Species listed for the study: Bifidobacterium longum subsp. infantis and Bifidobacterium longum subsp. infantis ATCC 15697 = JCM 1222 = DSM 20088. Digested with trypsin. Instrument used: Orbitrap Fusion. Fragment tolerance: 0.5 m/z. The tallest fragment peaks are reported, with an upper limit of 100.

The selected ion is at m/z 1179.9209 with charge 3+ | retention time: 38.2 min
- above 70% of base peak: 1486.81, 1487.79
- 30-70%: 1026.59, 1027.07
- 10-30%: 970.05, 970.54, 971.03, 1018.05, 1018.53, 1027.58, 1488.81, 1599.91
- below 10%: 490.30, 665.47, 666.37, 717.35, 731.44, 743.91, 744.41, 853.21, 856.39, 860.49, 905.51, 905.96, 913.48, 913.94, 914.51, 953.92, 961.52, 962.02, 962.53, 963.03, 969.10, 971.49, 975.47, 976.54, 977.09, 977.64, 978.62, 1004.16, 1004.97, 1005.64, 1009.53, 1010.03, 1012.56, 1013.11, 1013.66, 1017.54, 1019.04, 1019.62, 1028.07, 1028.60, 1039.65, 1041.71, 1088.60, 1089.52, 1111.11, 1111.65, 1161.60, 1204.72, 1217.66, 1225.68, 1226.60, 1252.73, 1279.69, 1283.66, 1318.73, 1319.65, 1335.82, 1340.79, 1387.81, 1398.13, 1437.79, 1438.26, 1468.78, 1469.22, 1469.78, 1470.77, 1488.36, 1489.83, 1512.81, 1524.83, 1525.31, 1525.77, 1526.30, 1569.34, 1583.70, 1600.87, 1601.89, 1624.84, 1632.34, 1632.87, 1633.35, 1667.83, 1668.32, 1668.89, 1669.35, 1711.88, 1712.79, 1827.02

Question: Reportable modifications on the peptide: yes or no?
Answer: Negative.

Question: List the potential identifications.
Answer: LAVHMLPNYNVEMAQNLIPATELDEQISQAGK [0.90]

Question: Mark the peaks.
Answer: 490.30 (y5), 665.47 (b6), 743.91 (y14^2), 860.49 (y8), 913.48 (b16^2), 970.05 (b17^2), 975.47 (y9), 976.54 (y9+i), 1013.66 (y19^2), 1026.59 (b18^2), 1088.60 (y10), 1089.52 (y10+i), 1217.66 (y11), 1252.73 (b11), 1318.73 (y12), 1319.65 (y12+i), 1486.81 (y14), 1487.79 (y14+i), 1524.83 (b27^2), 1599.91 (y15), 1600.87 (y15+i), 1667.83 (b30^2)

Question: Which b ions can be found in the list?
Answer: b6, b11, b16, b17, b18, b27 and b30.

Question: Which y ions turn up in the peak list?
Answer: y5, y8, y9, y10, y11, y12, y14, y15 and y19.

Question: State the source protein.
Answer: Alpha-1,4 glucan phosphorylase (Blon_0070, B7GSM2, Bifidobacterium longum), residues 649 to 680.